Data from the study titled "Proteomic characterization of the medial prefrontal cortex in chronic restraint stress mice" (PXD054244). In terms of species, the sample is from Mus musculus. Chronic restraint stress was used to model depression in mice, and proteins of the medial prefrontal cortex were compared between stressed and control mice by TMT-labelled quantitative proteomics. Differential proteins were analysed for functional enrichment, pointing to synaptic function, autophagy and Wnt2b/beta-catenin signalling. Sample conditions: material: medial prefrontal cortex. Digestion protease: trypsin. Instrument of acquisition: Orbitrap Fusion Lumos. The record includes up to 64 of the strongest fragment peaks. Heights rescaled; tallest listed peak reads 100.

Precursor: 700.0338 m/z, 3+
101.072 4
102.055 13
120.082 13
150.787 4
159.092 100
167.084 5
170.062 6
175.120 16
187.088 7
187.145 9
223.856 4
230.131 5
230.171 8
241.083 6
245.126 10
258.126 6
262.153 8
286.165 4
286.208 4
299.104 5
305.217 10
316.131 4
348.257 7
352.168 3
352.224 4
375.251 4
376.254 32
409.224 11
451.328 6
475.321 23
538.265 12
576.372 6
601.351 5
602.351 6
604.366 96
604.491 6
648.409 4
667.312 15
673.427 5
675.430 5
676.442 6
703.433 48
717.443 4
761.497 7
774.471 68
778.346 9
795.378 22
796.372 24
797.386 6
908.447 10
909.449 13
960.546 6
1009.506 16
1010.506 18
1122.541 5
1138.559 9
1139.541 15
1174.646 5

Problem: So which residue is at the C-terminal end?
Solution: R = arginine.

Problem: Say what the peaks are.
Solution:
101.072	imm Q
102.055	imm E
120.082	imm F
159.092	imm W
175.120	y1
230.131	int(AW-CO)
245.126	y2-NH3
258.126	int(AW)
262.153	y2
305.217	tag ion
316.131	int(WE)
348.257	a1
376.254	b1
409.224	y3
475.321	b2
538.265	y4
576.372	a3
604.366	b3
667.312	y5
703.433	b4
774.471	b5
778.346	y6-NH3
795.378	y6
908.447	y7
960.546	b6
1009.506	y8
1010.506	y8 iso1
1138.559	y9

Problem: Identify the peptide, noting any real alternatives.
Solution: [TMTpro]-AVEVAWETLQEEFSR
Posterior probability: 99%

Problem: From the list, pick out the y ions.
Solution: y1, y2, y3, y4, y5, y6, y7, y8 and y9.